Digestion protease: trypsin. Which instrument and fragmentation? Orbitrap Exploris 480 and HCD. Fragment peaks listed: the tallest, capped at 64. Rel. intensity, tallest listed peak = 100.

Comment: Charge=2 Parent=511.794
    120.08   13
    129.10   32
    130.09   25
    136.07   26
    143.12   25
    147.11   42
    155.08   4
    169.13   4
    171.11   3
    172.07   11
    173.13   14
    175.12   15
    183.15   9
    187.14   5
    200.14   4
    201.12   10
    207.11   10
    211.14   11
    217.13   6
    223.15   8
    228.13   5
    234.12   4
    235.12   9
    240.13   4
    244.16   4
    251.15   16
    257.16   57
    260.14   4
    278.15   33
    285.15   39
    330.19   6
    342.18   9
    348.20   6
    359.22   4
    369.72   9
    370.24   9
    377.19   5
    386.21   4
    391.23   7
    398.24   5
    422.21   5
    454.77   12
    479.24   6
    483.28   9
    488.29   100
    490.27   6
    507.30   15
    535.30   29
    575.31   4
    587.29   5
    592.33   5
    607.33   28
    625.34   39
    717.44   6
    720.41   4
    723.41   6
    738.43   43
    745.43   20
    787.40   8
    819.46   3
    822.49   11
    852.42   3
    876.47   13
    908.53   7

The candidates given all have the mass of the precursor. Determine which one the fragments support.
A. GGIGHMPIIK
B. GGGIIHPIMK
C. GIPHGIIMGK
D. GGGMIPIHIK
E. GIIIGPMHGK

Choice B, GGGIIHPIMK. For the b and y ions, the match counts are 11 for A, 16 for B, 5 for C, 6 for D and 5 for E.

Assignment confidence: 0.99
Peaks accounted for: 129.10 = y1-H2O | 130.09 = y1-NH3 | 143.12 = int. GI-CO | 147.11 = y1 | 171.11 = int. GI | 172.07 = b3 | 183.15 = int. PI-CO | 211.14 = int. PI | 223.15 = int. IH-CO | 228.13 = int. GGI | 235.12 = int. HP | 251.15 = int. IH | 257.16 = a4 | 260.14 = y2-H2O | 278.15 = y2 | 285.15 = b4 | 342.18 = int. PIM | 348.20 = int. IHP | 369.72 = y6++ | 370.24 = a5 | 391.23 = y3 | 398.24 = b5 | 454.77 = y8++ | 479.24 = int. HPIM | 483.28 = y9++ | 488.29 = y4 | 507.30 = a6 | 535.30 = b6 | 625.34 = y5 | 717.44 = a8 | 738.43 = y6 | 745.43 = b8 | 876.47 = b9 | 908.53 = y8